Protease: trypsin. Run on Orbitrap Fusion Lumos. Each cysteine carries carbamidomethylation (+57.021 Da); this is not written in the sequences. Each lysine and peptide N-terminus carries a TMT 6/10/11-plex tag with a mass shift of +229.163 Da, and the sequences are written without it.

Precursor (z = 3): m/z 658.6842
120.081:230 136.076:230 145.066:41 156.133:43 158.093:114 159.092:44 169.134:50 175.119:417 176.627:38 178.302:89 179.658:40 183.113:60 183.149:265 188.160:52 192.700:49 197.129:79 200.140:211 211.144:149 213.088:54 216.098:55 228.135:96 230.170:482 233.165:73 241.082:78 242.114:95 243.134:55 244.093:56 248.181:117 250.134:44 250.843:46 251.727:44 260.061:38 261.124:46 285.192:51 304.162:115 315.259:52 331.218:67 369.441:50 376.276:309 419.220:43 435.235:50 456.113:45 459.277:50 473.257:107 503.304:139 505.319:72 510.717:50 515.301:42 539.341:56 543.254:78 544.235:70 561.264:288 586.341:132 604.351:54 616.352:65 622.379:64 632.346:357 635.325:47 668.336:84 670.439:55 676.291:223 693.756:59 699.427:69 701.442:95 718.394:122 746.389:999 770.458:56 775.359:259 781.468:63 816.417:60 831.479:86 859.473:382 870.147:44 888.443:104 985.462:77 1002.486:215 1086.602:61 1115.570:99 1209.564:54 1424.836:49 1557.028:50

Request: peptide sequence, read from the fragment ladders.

Precursor neutral mass is 1973.031 Da (m/z 658.6842, charge state 3+).

y ladder from the C-terminus, baseline water + proton = 19.018:
y1 175.119: +156.101 = R
y2 304.162: +129.043 = E
y4 561.264: +257.102 = a gap, perhaps A + W, or C(+57.02) + P, or E + Q
y5 676.291: +115.027 = D
y6 775.359: +99.068 = V
y7 888.443: +113.084 = L/I
y8 1002.486: +114.043 = N
y9 1115.570: +113.084 = L/I
Last y -> MH+ (whole peptide): 858.47 = an unassigned stretch

b series read N-terminus first; origin at a proton (1.007):
b? 503.304: +502.297 = a gap, perhaps C(+57.02) + L/I, after taking off the terminal +229.16
b? 632.346: +129.042 = E
b? 746.389: +114.043 = N
b? 859.473: +113.084 = L/I
b? 1086.602: +227.129 = a gap, perhaps A + R, or L/I + N, or Q + V

Reading, N- to C-terminus: <502.297>ENLLNLVD<257.102>ER (unresolved stretches are given as masses). Any L could be I.

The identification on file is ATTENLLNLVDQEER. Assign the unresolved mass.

502.297 Da is (+229.16)-ATT, whose residues add up to 502.295.
257.102 Da is QE, whose residues add up to 257.101.
Total: 1973.027 Da calculated, 1973.031 Da from the precursor.

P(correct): 98%
Annotated peaks:
y1 +R: 175.12
y2 +E: 304.16
y4 +QE: 561.26
y5 +D: 676.29
y6 +V: 775.36
y7 +L: 888.44
y8 +N: 1002.49
y9 +L: 1115.57
b3 +ATT: 503.30
b4 +E: 632.35
b5 +N: 746.39
b6 +L: 859.47
b8 +LN: 1086.60
y1-NH3: 158.09
y4-H2O: 543.25
y4-NH3: 544.24
y8-NH3: 985.46
a4: 604.35
a5: 718.39
a6: 831.48
int NL-CO: 200.14
int EN-CO: 216.10
int NL: 228.14
int EN: 244.09
tag ion: 230.17